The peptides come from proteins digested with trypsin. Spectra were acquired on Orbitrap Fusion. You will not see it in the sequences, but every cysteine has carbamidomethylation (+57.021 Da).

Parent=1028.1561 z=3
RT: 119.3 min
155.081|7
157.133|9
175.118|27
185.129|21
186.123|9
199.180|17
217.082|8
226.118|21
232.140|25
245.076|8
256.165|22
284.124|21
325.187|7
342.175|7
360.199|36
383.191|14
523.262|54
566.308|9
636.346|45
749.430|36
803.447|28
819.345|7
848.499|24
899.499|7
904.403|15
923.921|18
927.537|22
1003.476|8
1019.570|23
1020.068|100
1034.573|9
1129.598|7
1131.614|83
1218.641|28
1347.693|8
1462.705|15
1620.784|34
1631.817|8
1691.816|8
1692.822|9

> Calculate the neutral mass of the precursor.
By the relation M = (m/z − 1.00728) × 3, M is 3081.446 Da.

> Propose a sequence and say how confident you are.
#1 AIAAGASCAMVGSMIAGTDESPGEVILYQGR (firm)

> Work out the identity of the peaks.
155.081 -> PG internal; 157.133 -> a2; 175.118 -> y1; 185.129 -> b2; 217.082 -> TD internal; 232.140 -> y2; 245.076 -> DE internal; 256.165 -> b3; 284.124 -> PGE internal; 360.199 -> y3; 383.191 -> PGEV internal; 523.262 -> y4; 566.308 -> y10++; 636.346 -> y5; 749.430 -> y6; 848.499 -> y7; 904.403 -> b10; 1003.476 -> b11; 1034.573 -> y9; 1131.614 -> y10; 1218.641 -> y11; 1347.693 -> y12; 1691.816 -> y16; 1692.822 -> y16 isotope

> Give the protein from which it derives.
Inosine-5'-monophosphate dehydrogenase (guaB, Q5LRT5, Ruegeria pomeroyi), residues 345 to 375.

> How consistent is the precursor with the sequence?
Compared with the calculated m/z (1028.1596), the error amounts to -3.4 ppm.

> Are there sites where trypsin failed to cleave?
No missed cleavages.